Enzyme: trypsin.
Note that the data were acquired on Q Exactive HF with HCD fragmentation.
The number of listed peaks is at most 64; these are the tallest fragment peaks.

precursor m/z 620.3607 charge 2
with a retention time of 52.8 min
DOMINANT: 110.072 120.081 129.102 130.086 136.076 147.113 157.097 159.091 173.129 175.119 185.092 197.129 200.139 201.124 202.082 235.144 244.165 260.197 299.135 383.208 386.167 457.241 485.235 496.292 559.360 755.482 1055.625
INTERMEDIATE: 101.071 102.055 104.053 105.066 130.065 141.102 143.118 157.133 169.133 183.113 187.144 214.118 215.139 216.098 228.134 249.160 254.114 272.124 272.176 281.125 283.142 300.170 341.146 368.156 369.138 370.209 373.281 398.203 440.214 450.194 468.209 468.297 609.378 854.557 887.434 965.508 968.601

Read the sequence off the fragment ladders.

Precursor at m/z 620.3607 and 2+, hence neutral mass 1238.707 Da.

The y series is read from the C-terminus and starts from water plus a proton (19.018):
y1 147.113: +128.095 = K
y2 260.197: +113.084 = L/I
y3 373.281: +113.084 = L/I
y4 559.360: +186.079 = W
y6 755.482: +196.122 = a gap consistent with P + V
y7 854.557: +99.075 = V
y8 968.601: +114.044 = N
y9 1055.625: +87.024 = S
The gap from the last y ion to the whole peptide (MH+) is 184.09, which corresponds to a gap consistent with P + S

b ladder from the N-terminus, baseline proton = 1.007:
b2 185.092: +184.085 = a gap consistent with P + S
b3 272.124: +87.032 = S
b4 386.167: +114.043 = N
b5 485.235: +99.068 = V

Partial sequence: {184.085}SNV{196.122}WLLK. Each L may be isoleucine.

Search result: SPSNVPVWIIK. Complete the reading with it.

184.085 Da is SP, whose residues add up to 184.085.
196.122 Da is PV, whose residues add up to 196.121.
Peptide mass: 1238.702 Da (calculated).

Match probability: 99%
Assigned peaks:
m/z 755.482: y6
m/z 157.097: a2
m/z 383.208: internal PVW
m/z 129.102: y1-H2O
m/z 185.092: b2
m/z 147.113: y1
m/z 496.292: internal PVWI
m/z 159.091: immonium W
m/z 260.197: y2
m/z 386.167: b4
m/z 130.086: y1-NH3
m/z 559.360: y4
m/z 1055.625: y9
m/z 299.135: internal PSN
m/z 457.241: a5
m/z 485.235: b5
m/z 254.114: b3-H2O
m/z 368.156: b4-H2O
m/z 373.281: y3
m/z 609.378: internal PVWII
m/z 272.124: b3
m/z 369.138: b4-NH3
m/z 398.203: internal PSNV
m/z 854.557: y7
m/z 968.601: y8
m/z 468.209: b5-NH3
m/z 281.125: internal PSN-H2O